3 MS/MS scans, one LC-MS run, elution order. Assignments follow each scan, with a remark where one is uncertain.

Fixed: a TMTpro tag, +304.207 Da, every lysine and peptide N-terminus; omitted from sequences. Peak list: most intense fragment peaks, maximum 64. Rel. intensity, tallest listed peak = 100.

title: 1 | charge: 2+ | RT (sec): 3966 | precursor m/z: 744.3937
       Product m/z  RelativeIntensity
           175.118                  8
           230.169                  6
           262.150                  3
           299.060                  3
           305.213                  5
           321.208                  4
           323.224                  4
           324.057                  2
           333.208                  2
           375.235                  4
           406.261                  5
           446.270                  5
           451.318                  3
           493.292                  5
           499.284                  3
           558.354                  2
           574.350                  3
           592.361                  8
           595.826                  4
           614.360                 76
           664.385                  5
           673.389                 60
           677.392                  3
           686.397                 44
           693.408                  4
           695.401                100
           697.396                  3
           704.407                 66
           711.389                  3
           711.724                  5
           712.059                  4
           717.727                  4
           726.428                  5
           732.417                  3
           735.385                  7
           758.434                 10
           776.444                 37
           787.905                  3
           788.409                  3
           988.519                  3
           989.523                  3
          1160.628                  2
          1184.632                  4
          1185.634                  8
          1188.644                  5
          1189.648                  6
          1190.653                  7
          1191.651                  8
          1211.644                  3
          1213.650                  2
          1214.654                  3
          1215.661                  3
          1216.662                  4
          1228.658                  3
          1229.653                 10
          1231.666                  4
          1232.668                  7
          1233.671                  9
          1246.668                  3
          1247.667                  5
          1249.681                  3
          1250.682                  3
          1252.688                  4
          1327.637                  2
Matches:
- TSVTT(ph)PAALSR (99%)
Matched peaks:
175.118,y1
262.150,y2
305.213,intact tag
375.235,y3
406.261,b1
446.270,y4
493.292,b2
574.350,b3-H2O
592.361,b3
614.360,y6
693.408,b4
695.401,precursor-H3PO4++
697.396,y7-H3PO4
735.385,precursor-H2O++
776.444,b5-H3PO4

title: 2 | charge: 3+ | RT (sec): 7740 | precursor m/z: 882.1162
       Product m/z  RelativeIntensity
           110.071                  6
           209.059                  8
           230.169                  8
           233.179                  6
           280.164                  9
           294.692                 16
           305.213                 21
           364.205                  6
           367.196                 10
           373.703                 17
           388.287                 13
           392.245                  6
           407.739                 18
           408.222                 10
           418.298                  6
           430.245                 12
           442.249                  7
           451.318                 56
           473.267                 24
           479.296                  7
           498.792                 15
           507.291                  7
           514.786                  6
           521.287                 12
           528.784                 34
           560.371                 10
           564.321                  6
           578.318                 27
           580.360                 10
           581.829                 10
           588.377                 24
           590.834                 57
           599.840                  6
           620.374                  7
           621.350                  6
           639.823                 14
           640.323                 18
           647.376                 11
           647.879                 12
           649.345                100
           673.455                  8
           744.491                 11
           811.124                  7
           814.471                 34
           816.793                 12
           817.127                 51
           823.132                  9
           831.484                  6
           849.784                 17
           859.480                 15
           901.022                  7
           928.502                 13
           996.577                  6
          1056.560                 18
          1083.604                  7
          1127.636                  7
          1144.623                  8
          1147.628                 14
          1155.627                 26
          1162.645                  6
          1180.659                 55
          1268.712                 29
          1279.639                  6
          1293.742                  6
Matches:
- SEQPLS(ph)QVLPSLS(ph)PEHK (98%)
Matched peaks:
110.071,imm. H
294.692,y2++
305.213,intact tag
392.245,b1
407.739,y4++
442.249,y5-H3PO4++
451.318,y1
498.792,y6-H3PO4++
521.287,b2
588.377,y2
590.834,y8-H3PO4++
621.350,a3
639.823,y8++
640.323,y8++ isotope
647.376,y9-H3PO4++
647.879,y9-H3PO4++ isotope
649.345,b3
814.471,y4
831.484,a5
859.480,b5
928.502,b6-H3PO4
996.577,y6-H3PO4
1056.560,b7-H3PO4
1083.604,y7-H3PO4
1155.627,b8-H3PO4
1180.659,y8-H3PO4
1268.712,b9-H3PO4
1293.742,y9-H3PO4

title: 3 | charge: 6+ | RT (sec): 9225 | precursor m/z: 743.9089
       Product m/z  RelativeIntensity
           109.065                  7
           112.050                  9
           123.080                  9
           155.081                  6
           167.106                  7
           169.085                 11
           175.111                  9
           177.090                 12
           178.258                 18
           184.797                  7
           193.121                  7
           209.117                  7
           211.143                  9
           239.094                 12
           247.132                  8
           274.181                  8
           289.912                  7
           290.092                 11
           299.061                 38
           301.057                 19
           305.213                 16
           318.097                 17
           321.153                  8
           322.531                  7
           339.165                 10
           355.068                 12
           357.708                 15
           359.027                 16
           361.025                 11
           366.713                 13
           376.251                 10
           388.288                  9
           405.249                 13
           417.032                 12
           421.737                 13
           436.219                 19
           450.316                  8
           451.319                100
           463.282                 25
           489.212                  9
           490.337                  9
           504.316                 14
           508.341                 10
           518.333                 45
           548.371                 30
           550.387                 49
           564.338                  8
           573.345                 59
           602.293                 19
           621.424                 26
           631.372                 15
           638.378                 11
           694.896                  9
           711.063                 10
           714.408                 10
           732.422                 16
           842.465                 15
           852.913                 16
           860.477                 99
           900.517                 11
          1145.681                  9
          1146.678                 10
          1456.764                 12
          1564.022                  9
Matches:
- ASPATQPPPLLPPST(ph)PGPDATVVGSAPTPLLPPSATAAVK with an M+1 precursor (20%)
- ASPATQPPPLLPPSTPGPDATVVGSAPT(ph)PLLPPSATAAVK with an M+1 precursor (15%)
- ASPATQPPPLLPPS(ph)TPGPDATVVGSAPTPLLPPSATAAVK with an M+1 precursor (10%)
- ASPATQPPPLLPPSTPGPDATVVGS(ph)APTPLLPPSATAAVK with an M+1 precursor (10%)
- another sequence or form (45%)
The fragments leave the site open.
Matched peaks, taking the likeliest candidate:
155.081,internal PG
211.143,internal PL
305.213,intact tag
376.251,b1
405.249,internal PPPL
451.319,y1
463.282,b2
518.333,internal PPPLL
550.387,y2
564.338,y9-H2O++
573.345,y9++
621.424,y3
631.372,b4
714.408,b5-H2O
732.422,b5
842.465,b6-H2O
860.477,b6
1145.681,y9
1146.678,y9 isotope

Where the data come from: Conditions of this sample: fraction: 1. Digestion: trypsin. Fragmentation: HCD.